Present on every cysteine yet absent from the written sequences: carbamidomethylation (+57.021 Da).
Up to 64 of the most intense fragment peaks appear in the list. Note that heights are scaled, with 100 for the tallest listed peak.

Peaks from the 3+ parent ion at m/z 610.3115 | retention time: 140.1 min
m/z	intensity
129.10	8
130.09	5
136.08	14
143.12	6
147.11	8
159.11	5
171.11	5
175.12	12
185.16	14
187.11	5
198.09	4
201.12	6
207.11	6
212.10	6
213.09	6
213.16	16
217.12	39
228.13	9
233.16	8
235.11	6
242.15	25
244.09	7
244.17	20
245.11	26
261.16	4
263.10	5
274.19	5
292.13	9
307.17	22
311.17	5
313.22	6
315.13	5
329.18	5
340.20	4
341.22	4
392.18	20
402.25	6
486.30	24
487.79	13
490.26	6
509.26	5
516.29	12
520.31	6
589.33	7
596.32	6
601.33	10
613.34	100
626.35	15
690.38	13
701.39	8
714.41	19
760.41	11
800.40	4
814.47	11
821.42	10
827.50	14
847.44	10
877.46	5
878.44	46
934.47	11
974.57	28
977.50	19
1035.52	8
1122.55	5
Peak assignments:
y_1 +R 175.12
y_4 +GGI 402.25
y_5 +N 516.29
y_6 +P 613.34
y_6 2+ 307.17
y_7 +F 760.41
y_8 +S 847.44
y_9 +S 934.47
b_2 +VL 213.16
b_6 626.35
y_6-NH3 596.32
a_2 185.16
internal GGI 228.13
internal QGE 315.13
internal LVQ 341.22
Possible sequences:
1. VLVQGEPDGSSFPNGGIR - firm
Chemical formula: C79H125N23O27
Calculated mass: 1827.9115 Da
Explained intensity: 32%
Backbone bonds with an ion: 9 of 17

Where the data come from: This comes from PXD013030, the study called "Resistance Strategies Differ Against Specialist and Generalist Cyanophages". Recorded for this sample: organism: Synechococcus; treatment: cyanophage infection. The digesting enzyme was trypsin. Spectra were acquired by HCD fragmentation; the instrument was Q Exactive.